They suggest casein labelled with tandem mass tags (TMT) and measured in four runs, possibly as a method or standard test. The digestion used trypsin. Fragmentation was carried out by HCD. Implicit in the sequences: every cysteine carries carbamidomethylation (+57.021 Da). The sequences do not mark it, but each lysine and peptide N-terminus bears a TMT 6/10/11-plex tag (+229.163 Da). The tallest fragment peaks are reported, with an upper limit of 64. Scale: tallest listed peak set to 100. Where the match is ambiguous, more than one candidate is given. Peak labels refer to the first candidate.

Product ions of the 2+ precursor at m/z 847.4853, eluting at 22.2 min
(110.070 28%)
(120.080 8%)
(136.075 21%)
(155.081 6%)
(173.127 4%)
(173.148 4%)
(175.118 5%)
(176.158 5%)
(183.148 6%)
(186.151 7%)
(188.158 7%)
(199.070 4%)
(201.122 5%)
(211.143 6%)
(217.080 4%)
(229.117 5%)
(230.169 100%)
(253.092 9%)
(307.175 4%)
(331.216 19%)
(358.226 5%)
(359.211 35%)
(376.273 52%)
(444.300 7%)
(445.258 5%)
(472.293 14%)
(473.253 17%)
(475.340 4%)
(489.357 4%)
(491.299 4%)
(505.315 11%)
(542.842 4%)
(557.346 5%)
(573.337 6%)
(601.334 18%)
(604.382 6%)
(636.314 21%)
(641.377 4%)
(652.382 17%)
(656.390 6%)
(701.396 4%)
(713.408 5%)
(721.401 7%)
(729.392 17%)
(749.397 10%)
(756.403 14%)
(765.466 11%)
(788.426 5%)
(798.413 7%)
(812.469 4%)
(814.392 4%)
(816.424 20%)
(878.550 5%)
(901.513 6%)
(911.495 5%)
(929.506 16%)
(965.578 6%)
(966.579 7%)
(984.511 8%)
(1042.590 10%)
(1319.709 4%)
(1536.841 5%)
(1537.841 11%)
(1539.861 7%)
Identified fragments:
- 230.169: cleaved tag
- 376.273: y1
- 359.211: b1
- 816.424: b5
- 331.216: a1
- 601.334: b3
- 729.392: b4
- 652.382: y3
- 929.506: b6
- 472.293: b2
- 505.315: y2
- 765.466: y4
- 1042.590: b7
- 120.080: Imm-F
- 798.413: b5-H2O
- 966.579: y6 iso1
- 444.300: a2
- 965.578: y6
- 901.513: a6
- 573.337: a3
- 201.122: int SL
- 911.495: b6-H2O
- 878.550: y5
- 788.426: a5
- 173.127: int SL-CO
- 701.396: a4
Interpretation: ELEQSLLFEK
Estimated probability: 99%
Calculated monoisotopic mass: 1692.9704 Da | Error: -8.5 ppm | Share of listed intensity explained: 59% | Bond coverage: 9 of 9 | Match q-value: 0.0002